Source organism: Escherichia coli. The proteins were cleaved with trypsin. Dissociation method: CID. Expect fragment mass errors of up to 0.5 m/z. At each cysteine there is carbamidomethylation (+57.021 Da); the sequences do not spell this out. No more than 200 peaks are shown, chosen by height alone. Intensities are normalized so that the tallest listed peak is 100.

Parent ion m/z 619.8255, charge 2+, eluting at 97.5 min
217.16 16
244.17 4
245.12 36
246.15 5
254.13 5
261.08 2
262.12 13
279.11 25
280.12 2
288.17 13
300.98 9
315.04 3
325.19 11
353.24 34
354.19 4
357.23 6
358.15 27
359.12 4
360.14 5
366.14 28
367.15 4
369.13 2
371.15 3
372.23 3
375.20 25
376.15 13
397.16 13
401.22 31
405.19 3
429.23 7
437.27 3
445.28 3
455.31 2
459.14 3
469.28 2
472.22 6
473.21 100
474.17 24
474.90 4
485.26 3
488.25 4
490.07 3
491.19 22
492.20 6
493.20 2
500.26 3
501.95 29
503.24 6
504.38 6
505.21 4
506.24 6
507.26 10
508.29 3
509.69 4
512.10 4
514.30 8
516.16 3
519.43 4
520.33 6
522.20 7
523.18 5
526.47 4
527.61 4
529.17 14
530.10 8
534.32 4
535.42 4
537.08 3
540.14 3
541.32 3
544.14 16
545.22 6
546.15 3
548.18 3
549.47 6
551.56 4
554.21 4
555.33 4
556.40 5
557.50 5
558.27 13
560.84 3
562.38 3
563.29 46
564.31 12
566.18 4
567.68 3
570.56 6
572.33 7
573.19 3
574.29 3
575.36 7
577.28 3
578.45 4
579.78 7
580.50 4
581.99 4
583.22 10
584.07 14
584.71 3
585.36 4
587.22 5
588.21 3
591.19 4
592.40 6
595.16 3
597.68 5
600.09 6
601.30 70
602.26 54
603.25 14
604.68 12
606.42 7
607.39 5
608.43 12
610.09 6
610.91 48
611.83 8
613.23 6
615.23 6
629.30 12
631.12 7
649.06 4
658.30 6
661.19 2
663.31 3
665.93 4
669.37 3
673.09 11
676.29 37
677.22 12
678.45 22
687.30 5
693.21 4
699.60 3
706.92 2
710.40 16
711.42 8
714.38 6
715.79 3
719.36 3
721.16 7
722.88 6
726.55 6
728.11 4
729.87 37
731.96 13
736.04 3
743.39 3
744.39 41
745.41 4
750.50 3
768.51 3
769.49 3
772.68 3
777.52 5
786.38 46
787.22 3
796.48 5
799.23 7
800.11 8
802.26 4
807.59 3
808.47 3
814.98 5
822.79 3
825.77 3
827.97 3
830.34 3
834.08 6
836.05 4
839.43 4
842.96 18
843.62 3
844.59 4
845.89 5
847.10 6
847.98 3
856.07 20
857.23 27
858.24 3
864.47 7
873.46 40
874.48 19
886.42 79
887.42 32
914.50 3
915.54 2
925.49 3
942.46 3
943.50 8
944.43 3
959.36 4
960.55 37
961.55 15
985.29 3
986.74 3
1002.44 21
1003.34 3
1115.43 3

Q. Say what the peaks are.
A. y2 +PY (279.11), y3 +S (366.14), y4 +Y (529.17), y5 +F (676.29), y7 +PI (886.42), b3 +VGP (254.13), b4 +V (353.24), b6 +PI (563.29), b7 +F (710.40), b8 +Y (873.46), b9 +S (960.55), y2-NH3 (262.12), y5-H2O (658.30), b9-H2O (942.46), a4 (325.19), parent-H2O++ (610.91), b4 13C (354.19), y3 13C (367.15), b6 13C (564.31), y5 13C (677.22), b7 13C (711.42), b8 13C (874.48), y7 13C (887.42), b9 13C (961.55)

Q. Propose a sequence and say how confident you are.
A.
* VGPVPIFYSPY (confidence 99%)

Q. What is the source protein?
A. LPS-assembly protein LptD (lptD, P31554), residues 205 to 215.

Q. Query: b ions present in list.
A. b3, b4, b6, b7, b8 and b9.

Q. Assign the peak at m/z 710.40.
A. You are looking at b7 at m/z 710.40, which corresponds to the first 7 residues (VGPVPIF), charge 1+.